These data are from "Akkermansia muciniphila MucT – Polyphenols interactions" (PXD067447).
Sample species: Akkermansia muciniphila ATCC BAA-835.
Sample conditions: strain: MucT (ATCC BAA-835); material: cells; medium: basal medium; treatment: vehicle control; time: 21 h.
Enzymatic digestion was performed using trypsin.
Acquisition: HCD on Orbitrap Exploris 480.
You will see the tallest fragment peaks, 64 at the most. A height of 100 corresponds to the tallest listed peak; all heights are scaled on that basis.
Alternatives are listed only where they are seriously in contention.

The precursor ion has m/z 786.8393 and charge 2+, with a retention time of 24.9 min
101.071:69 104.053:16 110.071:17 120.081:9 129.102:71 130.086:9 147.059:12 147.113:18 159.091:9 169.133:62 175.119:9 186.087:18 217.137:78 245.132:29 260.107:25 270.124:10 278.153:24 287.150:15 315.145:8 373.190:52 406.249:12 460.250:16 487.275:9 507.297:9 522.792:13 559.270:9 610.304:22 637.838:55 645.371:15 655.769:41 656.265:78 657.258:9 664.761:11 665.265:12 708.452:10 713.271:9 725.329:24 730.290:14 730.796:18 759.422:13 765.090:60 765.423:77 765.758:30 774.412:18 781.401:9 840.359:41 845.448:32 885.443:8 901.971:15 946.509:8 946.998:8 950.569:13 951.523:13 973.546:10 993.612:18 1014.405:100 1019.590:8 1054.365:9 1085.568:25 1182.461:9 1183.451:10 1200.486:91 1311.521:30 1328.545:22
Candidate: LMQWC(+71.04)DDCTKMK
Chance of being right: 90%
Other possibilities: -
Modified residues: propionamide on C5; Calculated mass: 1571.6605 Da; Cleavages seen: 11 of 11; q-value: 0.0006; Protein's organism: Akkermansia muciniphila; Measured neutral mass: 1571.664 Da; Order not fixed by the main ion series: none
Annotated peaks: 101.071 = imm. Q, 104.053 = imm. M, 129.102 = y1-H2O, 130.086 = y1-NH3, 147.113 = y1, 159.091 = imm. W, 217.137 = a2, 245.132 = b2, 260.107 = internal MQ, 278.153 = y2, 287.150 = internal QW-CO, 315.145 = internal QW, 373.190 = b3, 406.249 = y3, 507.297 = y4, 559.270 = b4, 610.304 = y5, 655.769 = y10-H2O++, 656.265 = y10-NH3++, 725.329 = y6, 730.290 = y11++, 730.796 = y11++ M+1, 840.359 = y7, 1014.405 = y8, 1183.451 = y9-NH3, 1200.486 = y9, 1311.521 = y10-NH3, 1328.545 = y10